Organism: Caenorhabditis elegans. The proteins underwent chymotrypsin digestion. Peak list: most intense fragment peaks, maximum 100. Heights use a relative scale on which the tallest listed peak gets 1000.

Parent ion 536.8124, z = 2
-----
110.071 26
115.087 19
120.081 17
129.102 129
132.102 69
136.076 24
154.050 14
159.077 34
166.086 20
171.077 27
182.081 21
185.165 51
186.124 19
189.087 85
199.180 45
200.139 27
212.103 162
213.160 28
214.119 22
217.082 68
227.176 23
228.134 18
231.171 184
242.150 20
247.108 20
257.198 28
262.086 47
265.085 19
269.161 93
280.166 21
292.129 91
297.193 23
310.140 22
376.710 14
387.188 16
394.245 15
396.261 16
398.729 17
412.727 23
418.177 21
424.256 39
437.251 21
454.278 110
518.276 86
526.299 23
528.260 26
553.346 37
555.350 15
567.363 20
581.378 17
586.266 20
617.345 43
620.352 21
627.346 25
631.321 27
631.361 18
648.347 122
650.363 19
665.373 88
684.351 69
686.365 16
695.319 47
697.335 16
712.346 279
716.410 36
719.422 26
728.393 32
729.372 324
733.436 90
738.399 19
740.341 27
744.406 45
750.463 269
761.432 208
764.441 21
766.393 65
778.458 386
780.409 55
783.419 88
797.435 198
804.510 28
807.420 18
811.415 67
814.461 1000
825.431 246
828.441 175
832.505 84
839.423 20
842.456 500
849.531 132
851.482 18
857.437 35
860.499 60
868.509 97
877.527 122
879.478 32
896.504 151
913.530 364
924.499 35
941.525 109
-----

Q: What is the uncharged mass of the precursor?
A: 1071.610 Da, calculated as (m/z − 1.00728) × 2.

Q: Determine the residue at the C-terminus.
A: It is leucine or isoleucine (L/I).

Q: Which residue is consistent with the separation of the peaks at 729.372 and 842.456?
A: Gap 113.084: leucine or isoleucine (L/I), residue mass 113.084.

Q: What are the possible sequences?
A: KKNM[+15.9949]PNIVL
P(correct): 99%

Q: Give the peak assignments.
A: 132.102 = y1, 213.160 = y2-H2O, 231.171 = y2, 257.198 = b2, 412.727 = b7-H2O++, 424.256 = int PNIV, 454.278 = b4-CH4SO, 518.276 = b4, 555.350 = y5, 665.373 = b6-CH4SO, 712.346 = b6-NH3, 729.372 = b6, 778.458 = b7-CH4SO, 814.461 = a7, 825.431 = b7-NH3, 842.456 = b7, 877.527 = b8-CH4SO, 913.530 = a8, 924.499 = b8-NH3, 941.525 = b8